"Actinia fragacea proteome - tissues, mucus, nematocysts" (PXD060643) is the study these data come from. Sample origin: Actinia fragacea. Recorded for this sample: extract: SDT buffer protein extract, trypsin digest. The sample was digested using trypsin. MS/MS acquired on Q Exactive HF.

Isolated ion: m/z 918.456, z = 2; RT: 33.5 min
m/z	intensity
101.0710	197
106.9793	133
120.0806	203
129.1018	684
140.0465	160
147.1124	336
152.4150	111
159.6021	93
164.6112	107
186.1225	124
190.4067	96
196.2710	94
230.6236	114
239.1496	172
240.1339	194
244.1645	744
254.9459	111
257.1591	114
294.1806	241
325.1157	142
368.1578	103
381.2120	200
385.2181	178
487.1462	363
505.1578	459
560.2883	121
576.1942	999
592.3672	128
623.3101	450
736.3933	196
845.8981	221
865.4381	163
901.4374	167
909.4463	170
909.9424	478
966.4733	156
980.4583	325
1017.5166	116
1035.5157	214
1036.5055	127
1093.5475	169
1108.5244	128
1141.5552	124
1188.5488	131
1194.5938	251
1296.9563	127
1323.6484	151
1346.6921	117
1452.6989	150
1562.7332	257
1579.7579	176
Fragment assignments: 147.11 is y1 +K, 294.18 is y2 +F, 381.21 is y3 +S, 623.31 is y5 +NQ, 736.39 is y6 +I, 865.44 is y7 +E, 980.46 is y8 +D, 1093.55 is y9 +L, 1194.59 is y10 +T, 1579.76 is y13 +QEQ, 257.16 is b2 +KQ, 385.22 is b3 +Q, 129.10 is y1-H2O, 1562.73 is y13-NH3, 845.90 is y14-NH3++, 239.15 is b2-H2O, 240.13 is b2-NH3, 909.45 is prec-H2O++, 909.94 is prec-NH3++, 101.07 is imm Q, 120.08 is imm F
Ranked matches:
1. KQQEQTLDEINQSFK, probability 99%
Chemical formula: C78H126N22O29; Share of listed intensity explained: 48%; Order taken from the database: K1-Q2, E4-Q5, N11-Q12